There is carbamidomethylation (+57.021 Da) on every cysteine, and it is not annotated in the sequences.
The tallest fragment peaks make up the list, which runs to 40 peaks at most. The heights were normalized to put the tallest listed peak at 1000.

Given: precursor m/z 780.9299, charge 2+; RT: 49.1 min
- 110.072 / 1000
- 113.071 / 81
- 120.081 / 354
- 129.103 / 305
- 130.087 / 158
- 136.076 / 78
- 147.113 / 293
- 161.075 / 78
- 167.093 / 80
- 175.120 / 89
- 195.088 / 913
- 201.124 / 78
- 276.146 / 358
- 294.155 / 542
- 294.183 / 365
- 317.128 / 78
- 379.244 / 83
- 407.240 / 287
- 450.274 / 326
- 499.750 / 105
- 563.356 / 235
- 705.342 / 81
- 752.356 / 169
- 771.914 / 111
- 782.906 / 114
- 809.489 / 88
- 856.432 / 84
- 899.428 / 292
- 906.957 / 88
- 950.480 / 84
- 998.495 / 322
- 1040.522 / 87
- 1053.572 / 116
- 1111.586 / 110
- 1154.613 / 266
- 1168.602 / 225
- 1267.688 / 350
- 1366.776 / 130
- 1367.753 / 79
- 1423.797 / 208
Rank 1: HGVITEDFVLGVFK, probability 99%
Mods: none | Molecular formula: C74H113N17O20 | Precursor mass error: +6.7 ppm | Bonds covered: 12 of 13 | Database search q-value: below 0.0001 | Source protein: Malate synthase G (glcB, A0AB73G1G5) | Residues: 646-659 | Observed mass: 1559.845 Da | Order taken from the database: E6-D7
Marked peaks: 147.113 [y1] | 294.183 [y2] | 450.274 [y4] | 563.356 [y5] | 809.489 [y7] | 1053.572 [y9] | 1154.613 [y10] | 1366.776 [y12] | 1423.797 [y13] | 195.088 [b2] | 294.155 [b3] | 407.240 [b4] | 752.356 [b7] | 899.428 [b8] | 998.495 [b9] | 499.750 [b9^2] | 1111.586 [b10] | 1168.602 [b11] | 1267.688 [b12] | 129.103 [y1-18] | 130.087 [y1-17] | 276.146 [b3-18] | 167.093 [a2] | 379.244 [a4] | 771.914 [precursor-18^2] | 110.072 [Imm-H] | 120.081 [Imm-F]

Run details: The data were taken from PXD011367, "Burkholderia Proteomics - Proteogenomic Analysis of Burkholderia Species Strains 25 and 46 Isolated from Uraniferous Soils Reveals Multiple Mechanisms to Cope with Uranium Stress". organism=Burkholderia sp. H5.7(2011). The digestion used trypsin. The experiment used Q Exactive as its mass spectrometer.